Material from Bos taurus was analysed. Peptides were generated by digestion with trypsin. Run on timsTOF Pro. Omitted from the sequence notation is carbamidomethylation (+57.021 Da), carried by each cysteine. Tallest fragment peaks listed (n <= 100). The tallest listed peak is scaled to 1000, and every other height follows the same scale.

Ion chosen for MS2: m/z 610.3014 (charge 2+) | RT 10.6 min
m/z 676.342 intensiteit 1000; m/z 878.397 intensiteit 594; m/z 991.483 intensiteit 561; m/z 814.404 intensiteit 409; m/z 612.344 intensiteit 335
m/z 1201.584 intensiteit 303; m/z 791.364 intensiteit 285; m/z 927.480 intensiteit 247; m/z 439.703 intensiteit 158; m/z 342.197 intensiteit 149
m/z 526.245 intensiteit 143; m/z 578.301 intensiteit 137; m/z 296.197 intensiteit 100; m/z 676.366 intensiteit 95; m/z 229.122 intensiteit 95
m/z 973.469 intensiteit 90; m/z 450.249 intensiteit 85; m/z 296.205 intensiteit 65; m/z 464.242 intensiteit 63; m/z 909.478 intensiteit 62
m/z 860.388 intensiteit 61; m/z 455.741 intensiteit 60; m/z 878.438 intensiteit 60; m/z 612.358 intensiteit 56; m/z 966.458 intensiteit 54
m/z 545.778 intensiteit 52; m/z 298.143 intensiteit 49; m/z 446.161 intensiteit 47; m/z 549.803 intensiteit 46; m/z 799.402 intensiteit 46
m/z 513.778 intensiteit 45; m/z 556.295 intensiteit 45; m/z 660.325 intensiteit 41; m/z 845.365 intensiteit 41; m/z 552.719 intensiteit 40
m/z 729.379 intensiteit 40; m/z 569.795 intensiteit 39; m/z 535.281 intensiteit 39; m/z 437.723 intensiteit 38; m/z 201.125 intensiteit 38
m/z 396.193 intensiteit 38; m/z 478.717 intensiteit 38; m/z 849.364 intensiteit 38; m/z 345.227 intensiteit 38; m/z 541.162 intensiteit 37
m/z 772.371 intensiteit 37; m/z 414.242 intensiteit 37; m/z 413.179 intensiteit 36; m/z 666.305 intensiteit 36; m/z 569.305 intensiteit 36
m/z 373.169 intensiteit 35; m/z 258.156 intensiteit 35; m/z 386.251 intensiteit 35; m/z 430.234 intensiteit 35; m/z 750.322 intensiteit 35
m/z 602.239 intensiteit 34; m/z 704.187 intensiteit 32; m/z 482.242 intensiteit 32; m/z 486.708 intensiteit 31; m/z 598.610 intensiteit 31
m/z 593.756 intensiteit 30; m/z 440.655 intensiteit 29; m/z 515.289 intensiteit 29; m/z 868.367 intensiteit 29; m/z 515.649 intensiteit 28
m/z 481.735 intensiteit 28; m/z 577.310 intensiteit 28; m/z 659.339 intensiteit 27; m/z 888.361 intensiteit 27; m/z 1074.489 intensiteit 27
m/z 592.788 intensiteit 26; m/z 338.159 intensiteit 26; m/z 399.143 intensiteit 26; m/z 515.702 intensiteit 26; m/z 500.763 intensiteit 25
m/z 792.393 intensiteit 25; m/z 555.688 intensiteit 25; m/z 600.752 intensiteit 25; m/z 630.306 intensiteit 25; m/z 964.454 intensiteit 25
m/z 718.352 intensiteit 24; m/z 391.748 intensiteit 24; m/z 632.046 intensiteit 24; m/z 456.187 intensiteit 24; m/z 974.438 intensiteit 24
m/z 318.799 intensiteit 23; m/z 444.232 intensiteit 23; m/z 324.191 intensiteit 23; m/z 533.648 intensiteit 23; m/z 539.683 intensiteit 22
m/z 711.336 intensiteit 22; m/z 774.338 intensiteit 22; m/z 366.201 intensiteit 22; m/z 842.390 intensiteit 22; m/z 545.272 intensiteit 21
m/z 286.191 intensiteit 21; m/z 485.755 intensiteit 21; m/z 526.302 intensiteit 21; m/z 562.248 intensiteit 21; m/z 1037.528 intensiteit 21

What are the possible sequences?
EVLSDPEM(+15.99)RK
Estimated confidence: very strong, 99%

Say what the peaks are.
- 450.249: y3
- 676.342: y5
- 791.364: y6
- 396.193: y6^2
- 878.397: y7
- 439.703: y7^2
- 991.483: y8
- 545.778: y9^2
- 229.122: b2
- 342.197: b3
- 286.191: y2-NH3
- 386.251: y3-CH4SO
- 515.289: y4-CH4SO
- 612.344: y5-CH4SO
- 774.338: y6-NH3
- 814.404: y7-CH4SO
- 860.388: y7-H2O
- 927.480: y8-CH4SO
- 973.469: y8-H2O
- 513.778: y9-CH4SO^2
- 324.191: b3-H2O
- 526.245: b5-H2O
- 201.125: a2
- 578.301: prec-CH4SO^2

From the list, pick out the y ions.
y3, y5, y6, y7, y8 and y9.

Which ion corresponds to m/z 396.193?
The peak at m/z 396.193 belongs to y6^2, i.e. the last 6 residues (DPEMRK), charge 2+.

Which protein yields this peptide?
DnaJ homolog subfamily C member 3 (DNAJC3, Q27968), residues 447 to 456.

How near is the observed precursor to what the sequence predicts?
Taking 610.3030 as the calculated m/z, the error equals -2.6 ppm.